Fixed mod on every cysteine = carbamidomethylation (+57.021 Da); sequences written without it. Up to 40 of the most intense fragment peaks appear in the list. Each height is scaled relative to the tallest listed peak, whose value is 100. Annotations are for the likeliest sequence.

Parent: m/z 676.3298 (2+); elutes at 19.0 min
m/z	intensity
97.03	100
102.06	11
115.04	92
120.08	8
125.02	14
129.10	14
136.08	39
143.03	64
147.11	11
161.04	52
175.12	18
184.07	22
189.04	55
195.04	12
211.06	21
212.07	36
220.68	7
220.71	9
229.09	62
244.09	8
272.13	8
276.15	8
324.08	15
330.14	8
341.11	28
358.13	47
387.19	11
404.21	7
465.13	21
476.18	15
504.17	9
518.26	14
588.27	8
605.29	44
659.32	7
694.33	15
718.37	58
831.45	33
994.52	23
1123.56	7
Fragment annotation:
147.11  y(1) +K
276.15  y(2) +E
404.21  y(3) +Q
518.26  y(4) +N
605.29  y(5) +S
718.37  y(6) +L
831.45  y(7) +I
994.52  y(8) +Y
1123.56  y(9) +E
229.09  b(2) +NN
358.13  b(3) +E
129.10  y(1)-H2O
387.19  y(3)-NH3
588.27  y(5)-NH3
212.07  b(2)-NH3
341.11  b(3)-NH3
504.17  b(4)-NH3
330.14  a(3)
244.09  internal NE
102.06  immonium E
136.08  immonium Y
Best candidate: NNEYILSNQEK 99%
PTMs: none; Calculated monoisotopic mass: 1350.6416 Da; Error: +2.6 ppm; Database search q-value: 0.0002; Protein match: Uncharacterized protein (PF3D7_0508900, Q8I414)

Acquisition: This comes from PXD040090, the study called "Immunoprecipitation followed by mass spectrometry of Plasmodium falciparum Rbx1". The sample comes from Plasmodium falciparum 3D7. The sample: treatment: Myc-Trap immunoprecipitation; extract: anti-Myc immunoprecipitate eluate. Proteins were cut into peptides with trypsin. The spectra come from Q Exactive HF, and fragmentation was by HCD.